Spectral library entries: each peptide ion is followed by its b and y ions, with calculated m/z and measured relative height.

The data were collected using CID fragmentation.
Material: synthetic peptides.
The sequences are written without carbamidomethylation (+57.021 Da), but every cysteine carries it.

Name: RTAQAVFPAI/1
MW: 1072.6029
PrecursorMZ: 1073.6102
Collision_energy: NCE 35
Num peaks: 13
300.192 3 y3
329.193 6 b3
447.260 24 y4
457.252 24 b4
528.289 22 b5
546.329 4 y5
627.357 48 b6
745.424 3 y7
774.426 100 b7
816.461 3 y8
871.478 13 b8
917.509 3 y9
942.516 91 b9

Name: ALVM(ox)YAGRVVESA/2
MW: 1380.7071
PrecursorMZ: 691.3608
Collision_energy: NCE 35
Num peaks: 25
284.197 1 b3
306.130 11 y3
405.198 6 y4
431.232 3 b4
439.731 8 b8^2
489.266 19 b9^2
504.266 4 y5
538.800 26 b10^2
549.766 3 y10^2
594.296 6 b5
599.300 9 y11^2
603.321 100 b11^2
646.837 78 b12^2
655.842 2 y12^2
660.367 4 y6
665.333 10 b6
717.389 10 y7
722.354 2 b7
788.426 7 y8
878.455 11 b8
951.489 6 y9
977.524 37 b9
1076.592 70 b10
1098.525 4 y10
1205.635 20 b11

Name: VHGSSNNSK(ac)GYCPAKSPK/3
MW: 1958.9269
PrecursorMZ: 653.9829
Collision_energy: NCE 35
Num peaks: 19
237.135 9 b2
244.166 1 y2
294.156 1 b3
331.198 2 y3
504.253 2 y9^2
505.736 1 b10^2
582.263 1 b6
589.305 1 y10^2
627.382 5 y6
632.821 4 y11^2
783.338 1 b8
787.413 2 y7
790.380 3 y14^2
815.376 1 b15^2
833.896 7 y15^2
858.892 2 b16^2
862.407 100 y16^2
953.444 1 b9
1007.498 4 y9

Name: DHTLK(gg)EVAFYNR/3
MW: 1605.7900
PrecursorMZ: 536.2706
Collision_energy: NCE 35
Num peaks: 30
175.119 3 y1
226.616 2 y3^2
253.093 13 b2
289.162 6 y2
300.150 5 y4^2
335.669 8 y5^2
354.141 6 b3
355.185 12 b5^2
385.203 6 y6^2
419.706 11 b6^2
449.725 5 y7^2
452.225 52 y3
467.225 12 b4
469.241 57 b7^2
504.759 74 b8^2
570.793 15 y8^2
578.293 20 b9^2
599.294 98 y4
627.336 15 y9^2
659.825 2 b10^2
670.331 100 y5
677.859 14 y10^2
709.363 10 b5
716.846 3 b11^2
746.389 4 y11^2
769.399 13 y6
838.405 11 b6
898.442 5 y7
937.474 3 b7
1008.511 2 b8

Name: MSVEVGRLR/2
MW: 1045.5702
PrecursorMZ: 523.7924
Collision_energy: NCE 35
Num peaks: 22
175.119 36 y1
219.080 12 b2
251.166 3 y4^2
288.203 15 y2
300.701 100 y5^2
318.148 9 b3
365.222 10 y6^2
380.195 3 b7^2
414.756 46 y7^2
436.737 3 b8^2
444.304 15 y3
447.191 18 b4
458.272 34 y8^2
501.326 64 y4
546.259 3 b5
600.394 31 y5
603.281 1 b6
729.437 16 y6
759.382 22 b7
828.505 4 y7
872.466 40 b8
915.537 3 y8

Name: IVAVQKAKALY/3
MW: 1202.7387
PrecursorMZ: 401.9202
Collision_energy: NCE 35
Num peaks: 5
182.081 5 y1
213.160 8 b2
460.782 2 y8^2
496.300 100 y9^2
545.835 32 y10^2

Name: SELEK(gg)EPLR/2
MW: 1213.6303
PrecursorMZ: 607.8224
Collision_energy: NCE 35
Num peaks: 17
175.119 2 y1
217.082 14 b2
288.203 1 y2
330.166 8 b3
378.722 4 y5^2
385.256 49 y3
443.243 6 y6^2
459.209 9 b4
499.785 100 y7^2
514.298 43 y4
564.306 2 y8^2
701.346 17 b5
756.436 40 y5
830.389 28 b6
885.479 31 y6
998.563 16 y7
1040.526 9 b8

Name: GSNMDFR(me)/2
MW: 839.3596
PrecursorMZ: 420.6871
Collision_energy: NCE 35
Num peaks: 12
145.061 8 b2
189.135 12 y1
259.104 10 b3
336.203 33 y2
348.660 100 y5^2
390.144 30 b4
392.176 14 y6^2
451.230 76 y3
505.171 15 b5
582.270 34 y4
652.240 4 b6
696.313 32 y5

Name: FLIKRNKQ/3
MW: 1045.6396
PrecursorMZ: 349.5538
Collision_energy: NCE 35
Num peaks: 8
147.076 4 y1
261.160 11 b2
273.161 1 y4^2
329.724 2 b5^2
337.209 6 y5^2
386.745 1 b6^2
393.751 100 y6^2
450.793 57 b7^2

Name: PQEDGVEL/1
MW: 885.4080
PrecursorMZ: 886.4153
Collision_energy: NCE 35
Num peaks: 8
261.145 1 y2
355.161 61 b3
470.188 100 b4
527.210 9 b5
626.278 67 b6
661.304 15 y6
755.321 91 b7
789.362 3 y7

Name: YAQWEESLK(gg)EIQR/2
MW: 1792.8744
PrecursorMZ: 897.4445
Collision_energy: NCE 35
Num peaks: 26
303.178 19 y2
363.166 16 b3
416.262 31 y3
545.304 93 y4
549.246 13 b4
558.804 2 y8^2
623.325 1 y9^2
625.296 2 b9^2
678.288 15 b5
689.817 1 b10^2
716.365 17 y10^2
780.394 27 y11^2
787.442 100 y5
807.331 22 b6
815.913 13 y12^2
900.526 3 y6
987.558 80 y7
1007.447 18 b8
1116.601 80 y8
1245.643 68 y9
1249.585 35 b9
1378.627 11 b10
1431.723 44 y10
1491.711 20 b11
1559.781 2 y11
1619.770 17 b12